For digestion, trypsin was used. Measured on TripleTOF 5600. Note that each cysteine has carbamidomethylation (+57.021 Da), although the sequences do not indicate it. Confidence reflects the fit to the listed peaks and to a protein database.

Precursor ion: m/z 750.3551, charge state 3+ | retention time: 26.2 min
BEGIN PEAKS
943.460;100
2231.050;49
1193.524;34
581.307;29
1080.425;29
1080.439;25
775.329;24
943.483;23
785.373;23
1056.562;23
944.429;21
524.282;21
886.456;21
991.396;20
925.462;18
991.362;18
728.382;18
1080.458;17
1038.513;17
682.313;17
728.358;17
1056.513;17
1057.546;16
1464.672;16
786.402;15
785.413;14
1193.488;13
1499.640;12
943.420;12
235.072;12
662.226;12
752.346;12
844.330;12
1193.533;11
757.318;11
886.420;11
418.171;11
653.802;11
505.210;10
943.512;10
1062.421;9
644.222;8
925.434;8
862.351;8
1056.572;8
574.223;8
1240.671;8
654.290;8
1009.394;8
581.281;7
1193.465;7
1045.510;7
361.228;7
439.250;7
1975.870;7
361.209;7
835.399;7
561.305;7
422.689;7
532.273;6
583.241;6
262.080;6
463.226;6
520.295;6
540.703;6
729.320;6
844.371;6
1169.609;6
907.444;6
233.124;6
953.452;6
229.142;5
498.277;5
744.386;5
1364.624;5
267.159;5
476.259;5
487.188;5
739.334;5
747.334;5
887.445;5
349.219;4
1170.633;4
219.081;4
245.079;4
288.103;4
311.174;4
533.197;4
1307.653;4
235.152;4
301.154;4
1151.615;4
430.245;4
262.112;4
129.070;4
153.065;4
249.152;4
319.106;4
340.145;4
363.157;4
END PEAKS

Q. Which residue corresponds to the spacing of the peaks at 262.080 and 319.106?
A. Between the peaks lies a gap of 57.026, matching glycine (G), for which the residue mass is 57.021.

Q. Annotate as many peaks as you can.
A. int(M[+15.9949]A) 219.081, int(SM[+15.9949]) 235.072, int(DE) 245.079, b2 262.080, b3 319.106, y3 361.228, b4 418.171, y9-H2O(2+) 463.226, a5 505.210, y4 524.282, b5 533.197, y5 581.307, b6-H2O 644.222, b6 662.226, y6 728.382, a7 747.334, b7-H2O 757.318, b7 775.329, y7 785.413, b8-H2O 844.371, b8 862.351, y8 886.456, y8 M+1 887.445, y17-H2O(2+) 907.444, y9-H2O 925.462, y9 943.460, b9-H2O 991.396, b9 1009.394, y10-H2O 1038.513, y10 1056.562, b10-H2O 1062.421, b10 1080.439, y11-H2O 1151.615, y11 1169.609, b11 1193.524, y12 1240.671, b14 1464.672, b19 1975.870

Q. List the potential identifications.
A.
1. CTGVDELSM[+15.9949]ALLGTGFGYSVR (0.99)